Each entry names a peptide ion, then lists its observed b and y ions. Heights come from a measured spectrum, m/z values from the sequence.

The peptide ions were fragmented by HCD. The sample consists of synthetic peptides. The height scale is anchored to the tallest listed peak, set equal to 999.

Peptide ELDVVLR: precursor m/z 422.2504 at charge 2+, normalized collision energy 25
(175.119, 140) "y1"
(243.134, 60) "b2"
(243.674, 20) "y4(2+)"
(288.203, 400) "y2"
(301.187, 20) "y5(2+)"
(358.161, 20) "b3"
(387.271, 999) "y3"
(486.340, 290) "y4"
(601.367, 839) "y5"
(714.451, 40) "y6"

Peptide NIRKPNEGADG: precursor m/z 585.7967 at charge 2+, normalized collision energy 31
(191.066, 120) "y2"
(228.134, 100) "b2"
(384.235, 120) "b3"
(426.738, 110) "b7(2+)"
(448.167, 50) "y5"
(455.249, 100) "b8(2+)"
(490.767, 350) "b9(2+)"
(512.330, 140) "b4"
(528.775, 50) "y10(2+)"
(548.281, 999) "b10(2+)"
(659.263, 110) "y7"
(723.426, 90) "b6"
(787.358, 40) "y8"
(852.469, 70) "b7"
(943.459, 110) "y9"
(980.527, 50) "b9"

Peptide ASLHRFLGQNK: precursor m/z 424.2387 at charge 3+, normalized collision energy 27
(131.081, 160) "y2(2+)"
(147.113, 80) "y1"
(159.076, 140) "b2"
(261.156, 100) "y2"
(283.164, 50) "b5(2+)"
(356.698, 50) "b6(2+)"
(389.214, 30) "y3"
(409.219, 20) "b4"
(413.240, 70) "b7(2+)"
(431.748, 200) "y7(2+)"
(441.751, 40) "b8(2+)"
(446.236, 200) "y4"
(500.278, 999) "y8(2+)"
(505.780, 80) "b9(2+)"
(556.820, 589) "y9(2+)"
(559.320, 50) "y5"
(562.802, 50) "b10(2+)"
(565.320, 30) "b5"
(600.336, 539) "y10(2+)"
(706.388, 40) "y6"
(712.389, 20) "b6"
(825.473, 20) "b7"
(862.489, 20) "y7"
(882.494, 10) "b8"

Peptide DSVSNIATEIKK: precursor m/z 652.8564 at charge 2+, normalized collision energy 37
(147.113, 235) "y1"
(203.066, 658) "b2"
(275.208, 623) "y2"
(302.135, 529) "b3"
(388.292, 388) "y3"
(389.167, 141) "b4"
(502.293, 59) "y9(2+)"
(503.210, 59) "b5"
(517.334, 176) "y4"
(616.294, 223) "b6"
(618.382, 423) "y5"
(689.419, 999) "y6"
(802.503, 317) "y7"
(916.546, 341) "y8"
(1003.578, 881) "y9"
(1102.647, 94) "y10"

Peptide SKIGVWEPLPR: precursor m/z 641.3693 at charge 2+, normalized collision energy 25
(175.119, 30) "y1"
(216.134, 999) "b2"
(272.172, 120) "y2"
(329.218, 529) "b3"
(385.256, 10) "y3"
(386.240, 100) "b4"
(448.753, 10) "y7(2+)"
(482.309, 579) "y4"
(485.308, 529) "b5"
(533.806, 90) "y9(2+)"
(597.853, 110) "y10(2+)"
(611.351, 310) "y5"
(671.388, 140) "b6"
(797.430, 959) "y6"
(800.430, 190) "b7"
(896.499, 160) "y7"
(897.483, 60) "b8"
(953.520, 989) "y8"
(1010.567, 60) "b9"
(1066.604, 739) "y9"

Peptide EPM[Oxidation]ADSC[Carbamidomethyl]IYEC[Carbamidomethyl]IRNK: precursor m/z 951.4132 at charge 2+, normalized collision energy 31
(147.113, 56) "y1"
(227.103, 56) "b2"
(261.156, 98) "y2"
(374.138, 70) "b3"
(417.257, 422) "y3"
(530.341, 155) "y4"
(671.816, 281) "y10(2+)"
(690.372, 549) "y5"
(729.329, 84) "y11(2+)"
(764.848, 141) "y12(2+)"
(819.414, 577) "y6"
(838.365, 113) "y13(2+)"
(886.892, 281) "y14(2+)"
(982.477, 999) "y7"
(1095.562, 352) "y8"
(1255.592, 338) "y9"
(1342.624, 563) "y10"
(1457.651, 338) "y11"
(1528.688, 267) "y12"
(1675.724, 56) "y13"

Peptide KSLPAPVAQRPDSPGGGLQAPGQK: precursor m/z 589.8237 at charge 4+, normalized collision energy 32
(147.113, 30) "y1"
(215.126, 150) "y4(2+)"
(216.134, 20) "b2"
(250.645, 20) "y5(2+)"
(275.171, 40) "y2"
(297.684, 110) "b6(2+)"
(314.674, 40) "y6(2+)"
(329.218, 100) "b3"
(332.193, 100) "y3"
(347.218, 20) "b7(2+)"
(371.216, 30) "y7(2+)"
(382.737, 20) "b8(2+)"
(429.246, 789) "y4"
(482.268, 50) "b14(3+)"
(497.308, 260) "b5"
(500.283, 460) "y5"
(501.276, 130) "b15(3+)"
(505.275, 40) "y11(2+)"
(520.283, 10) "b16(3+)"
(524.817, 40) "b10(2+)"
(539.290, 30) "b17(3+)"
(620.662, 20) "y19(3+)"
(628.341, 390) "y6"
(630.857, 100) "b12(2+)"
(643.350, 10) "b20(3+)"
(644.341, 40) "y20(3+)"
(674.373, 260) "b13(2+)"
(693.429, 50) "b7"
(741.425, 40) "y7"
(743.398, 20) "y23(3+)"
(751.410, 70) "b15(2+)"
(779.920, 80) "b16(2+)"
(796.911, 20) "y16(2+)"
(798.447, 30) "y8"
(808.431, 999) "b17(2+)"
(832.429, 70) "y17(2+)"
(855.468, 30) "y9"
(864.973, 190) "b18(2+)"
(881.963, 20) "y18(2+)"
(912.490, 50) "y10"
(929.003, 30) "b19(2+)"
(930.490, 10) "y19(2+)"
(964.521, 10) "b20(2+)"

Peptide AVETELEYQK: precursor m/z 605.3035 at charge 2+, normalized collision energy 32
(147.113, 150) "y1"
(171.113, 999) "b2"
(275.171, 210) "y2"
(300.155, 120) "b3"
(401.203, 40) "b4"
(438.235, 490) "y3"
(530.246, 20) "b5"
(567.277, 280) "y4"
(680.361, 270) "y5"
(809.404, 160) "y6"
(910.452, 330) "y7"
(1039.494, 420) "y8"

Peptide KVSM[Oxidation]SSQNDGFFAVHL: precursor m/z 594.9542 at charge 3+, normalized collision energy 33
(132.102, 310) "y1"
(220.137, 10) "y4(2+)"
(228.171, 80) "b2"
(231.623, 10) "b4(2+)"
(269.161, 999) "y2"
(293.671, 80) "y5(2+)"
(315.203, 50) "b3"
(318.655, 20) "b6(2+)"
(367.205, 30) "y6(2+)"
(368.229, 210) "y3"
(439.266, 310) "y4"
(439.705, 20) "b8(2+)"
(462.238, 70) "b4"
(497.219, 40) "b9(2+)"
(549.270, 90) "b5"
(586.335, 470) "y5"
(636.302, 90) "b6"
(733.403, 80) "y6"
(764.361, 100) "b7"
(790.425, 130) "y7"
(878.404, 30) "b8"
(905.452, 60) "y8"
(993.431, 20) "b9"
(1019.495, 30) "y9"
(1050.452, 60) "b10"